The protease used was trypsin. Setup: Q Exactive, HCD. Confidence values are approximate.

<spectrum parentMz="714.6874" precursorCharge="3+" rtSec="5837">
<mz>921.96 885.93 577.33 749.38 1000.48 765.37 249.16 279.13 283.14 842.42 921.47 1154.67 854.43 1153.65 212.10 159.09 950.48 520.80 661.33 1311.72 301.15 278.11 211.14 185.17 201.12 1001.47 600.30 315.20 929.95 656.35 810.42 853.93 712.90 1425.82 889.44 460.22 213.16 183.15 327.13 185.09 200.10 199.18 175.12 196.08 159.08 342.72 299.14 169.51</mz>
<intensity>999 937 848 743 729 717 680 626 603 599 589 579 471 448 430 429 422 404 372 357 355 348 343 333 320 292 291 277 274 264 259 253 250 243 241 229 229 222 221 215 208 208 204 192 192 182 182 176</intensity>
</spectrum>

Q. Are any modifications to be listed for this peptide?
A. Yes, the peptide is modified: oxidation on M17.

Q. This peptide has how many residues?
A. A total of 20 residues.

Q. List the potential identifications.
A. AAGTASWGELFTGKPAM[Oxidation]FQR 99%

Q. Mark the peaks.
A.
m/z 159.09: Imm-W
m/z 175.12: y1
m/z 200.10: b3
m/z 283.14: b4-H2O
m/z 299.14: y4^2+
m/z 301.15: b4
m/z 656.35: y11^2+
m/z 749.38: y13^2+
m/z 765.37: y6
m/z 810.42: y14-CH4SO^2+
m/z 842.42: y14^2+
m/z 853.93: y15-CH4SO^2+
m/z 854.43: y15-CH4SO^2+ M+1
m/z 885.93: y15^2+
m/z 921.47: y16^2+
m/z 921.96: y16^2+ M+1
m/z 950.48: y8
m/z 1000.48: y18^2+

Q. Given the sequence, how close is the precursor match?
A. m/z (calc) = 714.6861; error = +1.8 ppm.